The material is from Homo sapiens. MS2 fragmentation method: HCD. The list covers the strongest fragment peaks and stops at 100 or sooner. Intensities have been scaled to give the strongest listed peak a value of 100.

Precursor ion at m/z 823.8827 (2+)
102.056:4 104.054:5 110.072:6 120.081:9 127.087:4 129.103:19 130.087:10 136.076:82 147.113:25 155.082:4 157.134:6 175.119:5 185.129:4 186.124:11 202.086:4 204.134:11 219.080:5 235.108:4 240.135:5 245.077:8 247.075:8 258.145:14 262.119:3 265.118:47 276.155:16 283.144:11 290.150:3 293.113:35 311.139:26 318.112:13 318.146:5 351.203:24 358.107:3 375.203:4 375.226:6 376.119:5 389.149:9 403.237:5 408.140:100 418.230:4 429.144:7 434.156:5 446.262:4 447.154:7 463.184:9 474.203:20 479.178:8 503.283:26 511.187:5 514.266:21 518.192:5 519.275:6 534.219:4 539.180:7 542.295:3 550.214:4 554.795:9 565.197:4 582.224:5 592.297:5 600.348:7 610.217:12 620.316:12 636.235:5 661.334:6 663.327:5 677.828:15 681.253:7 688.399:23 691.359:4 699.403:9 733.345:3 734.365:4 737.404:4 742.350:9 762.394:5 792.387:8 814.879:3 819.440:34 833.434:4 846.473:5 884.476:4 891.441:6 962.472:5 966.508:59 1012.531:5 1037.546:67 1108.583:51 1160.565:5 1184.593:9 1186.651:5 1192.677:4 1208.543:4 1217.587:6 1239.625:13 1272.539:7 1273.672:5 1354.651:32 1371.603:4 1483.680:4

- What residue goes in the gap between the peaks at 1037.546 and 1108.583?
  Observed 71.037, residue mass 71.037, matched to alanine (A).

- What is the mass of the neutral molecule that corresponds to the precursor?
  A neutral mass of 1645.751 Da follows from (m/z − 1.00728) × 2.

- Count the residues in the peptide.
  It contains 15 residues.

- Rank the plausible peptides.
  YEDMAAFMKGAVEKG, 0.99

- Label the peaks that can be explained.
  204.13 [y2]; 503.28 [y5]; 688.40 [y7]; 819.44 [y8]; 966.51 [y9]; 1037.55 [y10]; 519.28 [y10^2]; 1108.58 [y11]; 554.80 [y11^2]; 1239.63 [y12]; 620.32 [y12^2]; 1354.65 [y13]; 677.83 [y13^2]; 1483.68 [y14]; 742.35 [y14^2]; 293.11 [b2]; 408.14 [b3]; 539.18 [b4]; 610.22 [b5]; 681.25 [b6]; 186.12 [y2-H2O]; 542.30 [y6-H2O]; 733.35 [y14-H2O^2]; 265.12 [a2]; 511.19 [a4]; 582.22 [a5]; 814.88 [precursor-H2O^2]; 219.08 [internal DM-CO]; 240.14 [internal EK-H2O]; 245.08 [internal ED]; 247.08 [internal DM]; 258.15 [internal EK]; 290.15 [internal AAF]; 318.11 [internal DMA]; 358.11 [internal EDM-H2O]; 376.12 [internal EDM]; 389.15 [internal DMAA]; 447.15 [internal EDMA]; 102.06 [E immonium]; 104.05 [M immonium]; 120.08 [F immonium]; 136.08 [Y immonium]

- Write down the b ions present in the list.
  b2, b3, b4, b5 and b6.

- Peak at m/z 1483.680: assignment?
  The peak at m/z 1483.680 belongs to y14, i.e. the last 14 residues (EDMAAFMKGAVEKG), charge 1+.

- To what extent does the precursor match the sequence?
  +1.7 ppm, based on a calculated m/z of 823.8813.

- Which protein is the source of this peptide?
  14-3-3 protein sigma (SFN, P31947), residues 19 to 33.